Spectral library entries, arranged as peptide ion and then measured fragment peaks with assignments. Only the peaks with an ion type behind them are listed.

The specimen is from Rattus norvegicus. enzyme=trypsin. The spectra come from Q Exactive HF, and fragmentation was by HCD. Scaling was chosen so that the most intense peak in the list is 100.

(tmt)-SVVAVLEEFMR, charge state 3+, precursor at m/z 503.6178
102.056	7	E immonium
120.081	14	F immonium
158.093	6	y1-17
175.119	30	y1
215.140	8	int LE-28
230.171	6	tag ion
243.135	6	int LE
289.133	6	y2-17
306.160	6	y2
317.203	6	b1
416.271	24	b2
453.229	19	y3
515.340	42	b3
582.271	30	y4
586.377	100	b4
685.446	46	b5
693.303	7	y5-18
711.315	50	y5
824.399	34	y6
Certainty: 0.99